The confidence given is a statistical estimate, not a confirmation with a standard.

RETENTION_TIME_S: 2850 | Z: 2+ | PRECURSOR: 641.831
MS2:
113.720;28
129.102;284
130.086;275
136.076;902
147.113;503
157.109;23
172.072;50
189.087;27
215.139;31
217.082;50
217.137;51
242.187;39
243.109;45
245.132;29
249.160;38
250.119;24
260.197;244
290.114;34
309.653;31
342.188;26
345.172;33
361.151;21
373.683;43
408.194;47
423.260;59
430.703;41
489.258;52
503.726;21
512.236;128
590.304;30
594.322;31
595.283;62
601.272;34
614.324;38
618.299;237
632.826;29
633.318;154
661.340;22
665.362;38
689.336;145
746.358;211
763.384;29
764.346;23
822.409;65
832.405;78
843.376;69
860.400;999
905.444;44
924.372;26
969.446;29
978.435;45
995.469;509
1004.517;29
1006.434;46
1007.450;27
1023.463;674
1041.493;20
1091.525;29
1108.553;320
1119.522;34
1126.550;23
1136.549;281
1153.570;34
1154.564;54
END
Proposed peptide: RGQFEAGNYLK
Probability correct: 0.99
Also possible: nothing close
Mods: none; Monoisotopic mass: 1281.6466 Da; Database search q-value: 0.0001; Protein: Hydrogenase small subunit (GQ588_03005, A0A857DG49); Protein positions: 234-244; Protein's organism: Dehalobacter restrictus; Precursor neutral mass: 1281.647 Da
Fragment matches: b8 (860.400); imm(Y) (136.076); b9 (1023.463); a9 (995.469); y1 (147.113); a10 (1108.553); y1-H2O (129.102); b10 (1136.549); y1-NH3 (130.086); y2 (260.197); b5 (618.299); b7 (746.358); p-NH3^2+ (633.318); b6 (689.336); b9^2+ (512.236); a8 (832.405); b8-NH3 (843.376); y3 (423.260); b4 (489.258); internal GN (172.072); b9-NH3 (1006.434); internal AGN (243.109); b7^2+ (373.683); b8^2+ (430.703); y2-H2O (242.187); y6 (665.362); b10-NH3 (1119.522); b5-NH3 (601.272); b6^2+ (345.172); y5 (594.322); b5^2+ (309.653); a5 (590.304); p-H2O^2+ (632.826); b3 (342.188); y10 (1126.550); a6 (661.340); b9-NH3^2+ (503.726)

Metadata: The sample material stems from Dehalobacter restrictus. Digestion of the proteins employed trypsin. Acquisition: HCD on Orbitrap Exploris 480.